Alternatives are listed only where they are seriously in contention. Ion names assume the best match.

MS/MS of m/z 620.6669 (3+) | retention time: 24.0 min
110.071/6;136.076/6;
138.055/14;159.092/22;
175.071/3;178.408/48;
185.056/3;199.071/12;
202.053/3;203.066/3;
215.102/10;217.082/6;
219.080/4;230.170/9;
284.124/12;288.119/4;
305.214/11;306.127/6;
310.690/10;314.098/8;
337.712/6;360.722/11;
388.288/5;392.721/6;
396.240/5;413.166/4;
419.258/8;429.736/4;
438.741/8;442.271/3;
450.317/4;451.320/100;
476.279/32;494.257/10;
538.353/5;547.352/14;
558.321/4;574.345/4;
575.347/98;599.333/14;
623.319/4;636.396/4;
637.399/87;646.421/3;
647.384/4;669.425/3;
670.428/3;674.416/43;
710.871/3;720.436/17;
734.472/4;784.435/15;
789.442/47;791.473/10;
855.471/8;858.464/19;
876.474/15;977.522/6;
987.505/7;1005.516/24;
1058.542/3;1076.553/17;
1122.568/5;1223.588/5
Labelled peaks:
W immonium: 159.092
int DS-CO: 175.071
int DS-H2O: 185.056
int SE-H2O: 199.071
int DS: 203.066
int VD: 215.102
int SE: 217.082
int AM(+15.99): 219.080
int SEA: 288.119
intact tag: 305.214
y2-NH3^2+: 310.690
y3-CH4SO^2+: 360.722
y3^2+: 392.721
b1: 419.258
y1: 451.320
b2: 476.279
a3: 547.352
b3-NH3: 558.321
b3: 575.347
parent-CH4SO^3+: 599.333
y2: 637.399
a4: 646.421
b4: 674.416
y3-CH4SO: 720.436
y3: 784.435
b5: 789.442
y4-CH4SO: 791.473
y4: 855.471
b6-H2O: 858.464
b6: 876.474
a7: 977.522
b7-H2O: 987.505
b7: 1005.516
b8-H2O: 1058.542
b8: 1076.553
y7-CH4SO: 1122.568
b9: 1223.588
Best candidate: (+304.21)-NGVVDSEAM(+15.99)WK(+304.21) [0.99]
Elemental formula: C69[13C]14H132N16[15N]4O25S; Error: +2.4 ppm; Intensity explained: 78%; Cleavages seen: 10 of 10; Neutral mass: 1858.979 Da

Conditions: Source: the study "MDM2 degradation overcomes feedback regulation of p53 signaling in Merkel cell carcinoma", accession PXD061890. Derived from Homo sapiens. Digestion: trypsin. Acquired on Orbitrap Fusion Lumos with HCD.